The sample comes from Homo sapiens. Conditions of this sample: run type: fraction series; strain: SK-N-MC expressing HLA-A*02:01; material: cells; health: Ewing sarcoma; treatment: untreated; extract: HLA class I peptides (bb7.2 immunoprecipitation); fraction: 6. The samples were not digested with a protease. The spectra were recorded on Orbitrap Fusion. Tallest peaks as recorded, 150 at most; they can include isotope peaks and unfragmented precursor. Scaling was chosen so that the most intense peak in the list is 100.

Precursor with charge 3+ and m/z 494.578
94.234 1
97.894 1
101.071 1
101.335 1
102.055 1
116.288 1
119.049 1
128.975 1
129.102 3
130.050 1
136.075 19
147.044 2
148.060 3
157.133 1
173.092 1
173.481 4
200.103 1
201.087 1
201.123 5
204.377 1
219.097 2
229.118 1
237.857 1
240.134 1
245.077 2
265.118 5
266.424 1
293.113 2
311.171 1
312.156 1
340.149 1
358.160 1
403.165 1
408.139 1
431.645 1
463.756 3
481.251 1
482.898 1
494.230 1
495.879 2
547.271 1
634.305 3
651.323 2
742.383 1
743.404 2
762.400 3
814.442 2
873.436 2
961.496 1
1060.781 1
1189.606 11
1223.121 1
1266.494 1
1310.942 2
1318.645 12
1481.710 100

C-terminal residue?
Residue: glutamate (E).

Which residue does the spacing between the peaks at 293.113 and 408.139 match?
A difference of 115.026 is observed; it matches aspartate (D), residue mass 115.027.

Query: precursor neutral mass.
That works out to 1480.712 Da: (m/z − 1.00728) × 3.

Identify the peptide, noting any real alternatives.
1) YEDIAQKSKAEAE [firm]

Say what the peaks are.
148.060 is y1 | 219.097 is y2 | 547.271 is y5 | 634.305 is y6 | 762.400 is y7 | 961.496 is y9 | 481.251 is y9^2 | 1189.606 is y11 | 1318.645 is y12 | 293.113 is b2 | 408.139 is b3 | 130.050 is y1-H2O | 201.087 is y2-H2O | 873.436 is y8-NH3 | 265.118 is a2 | 1481.710 is prec | 340.149 is EDI-H2O internal | 358.160 is EDI internal | 101.071 is imm Q | 102.055 is imm E | 136.075 is imm Y

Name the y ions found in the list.
y1, y2, y5, y6, y7, y9, y11 and y12.

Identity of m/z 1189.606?
At m/z 1189.606 the ion is y11, which denotes the last 11 residues (DIAQKSKAEAE), charge 1+.